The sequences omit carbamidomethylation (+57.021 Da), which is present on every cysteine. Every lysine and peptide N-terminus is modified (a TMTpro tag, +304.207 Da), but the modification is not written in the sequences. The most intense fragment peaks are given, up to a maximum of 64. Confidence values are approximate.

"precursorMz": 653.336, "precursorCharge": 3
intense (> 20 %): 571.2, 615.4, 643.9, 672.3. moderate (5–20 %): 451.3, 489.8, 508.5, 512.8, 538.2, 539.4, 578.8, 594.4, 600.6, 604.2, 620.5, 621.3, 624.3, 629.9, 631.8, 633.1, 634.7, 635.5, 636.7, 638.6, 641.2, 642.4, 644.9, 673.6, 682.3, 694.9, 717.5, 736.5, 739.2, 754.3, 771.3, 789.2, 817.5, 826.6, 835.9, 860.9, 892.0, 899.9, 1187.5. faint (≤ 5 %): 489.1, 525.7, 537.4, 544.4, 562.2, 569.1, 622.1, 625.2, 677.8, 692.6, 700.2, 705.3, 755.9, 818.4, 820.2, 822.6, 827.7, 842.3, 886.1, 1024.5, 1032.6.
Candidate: YVDLGGS[+27.9949]YVGPTQNR 35%
Marked peaks:
m/z 512.8: b7 2+
m/z 594.4: b8 2+
m/z 615.4: y5
m/z 629.9: y12-H2O 2+
m/z 638.6: y12 2+
m/z 643.9: b9 2+
m/z 672.3: y6
m/z 682.3: b3
m/z 771.3: y7 or b12 2+
m/z 835.9: b13 2+
m/z 1024.5: b7
m/z 1187.5: b8

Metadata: Organism of origin: Mus musculus. Sample details: material: liver; mixed channels: liver from 8 mouse strains (129S1/SvImJ, A/J, C57BL/6J, CAST/EiJ, NOD/ShiLtJ, NZO/HlLtJ, PWK/PhJ, WSB/EiJ). The protease used was trypsin. Spectra were recorded on Orbitrap Eclipse using CID fragmentation. Fragment tolerance: 0.5 m/z.